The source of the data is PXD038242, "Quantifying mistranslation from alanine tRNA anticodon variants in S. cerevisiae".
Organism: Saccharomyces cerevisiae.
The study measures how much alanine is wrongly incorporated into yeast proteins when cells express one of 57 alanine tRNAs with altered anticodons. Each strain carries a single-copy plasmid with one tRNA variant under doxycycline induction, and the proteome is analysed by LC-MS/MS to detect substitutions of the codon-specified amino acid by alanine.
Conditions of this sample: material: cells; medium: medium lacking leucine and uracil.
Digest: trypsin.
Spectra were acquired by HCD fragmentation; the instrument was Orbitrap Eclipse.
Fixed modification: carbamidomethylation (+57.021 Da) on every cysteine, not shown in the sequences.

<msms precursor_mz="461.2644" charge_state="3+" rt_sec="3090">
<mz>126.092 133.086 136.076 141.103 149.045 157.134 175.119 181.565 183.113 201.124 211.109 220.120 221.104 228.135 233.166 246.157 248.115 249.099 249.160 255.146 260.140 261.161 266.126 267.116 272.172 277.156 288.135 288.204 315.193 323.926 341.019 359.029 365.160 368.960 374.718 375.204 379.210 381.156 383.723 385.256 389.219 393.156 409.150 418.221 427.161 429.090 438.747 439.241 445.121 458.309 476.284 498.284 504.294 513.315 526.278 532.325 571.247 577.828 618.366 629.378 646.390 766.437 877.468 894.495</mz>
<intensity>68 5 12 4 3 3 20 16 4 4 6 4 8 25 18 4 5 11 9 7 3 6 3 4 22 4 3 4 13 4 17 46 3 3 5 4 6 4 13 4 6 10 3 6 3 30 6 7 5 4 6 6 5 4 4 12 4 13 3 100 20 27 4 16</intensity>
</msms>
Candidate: GK[Acetyl]FIQHPFLPR (confident)
Molecular formula: C67H100N18O14; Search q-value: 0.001; Termini: one end was not made by the enzyme; Order not fixed by the main ion series: G1-K2
Interpreted peaks:
imm K(ac)-17	126.092
y1	175.119
b2-17	211.109
b2	228.135
int FI-28	233.166
y2-17	255.146
int FI	261.161
int QH	266.126
y2	272.172
y5^2+	315.193
b3	375.204
int IQH	379.210
y6^2+	383.723
y3	385.256
int FIQ	389.219
y7-17^2+	439.241
y8^2+	504.294
int FIQH	526.278
y4	532.325
y9^2+	577.828
y5	629.378
y6	766.437
y7-17	877.468
y7	894.495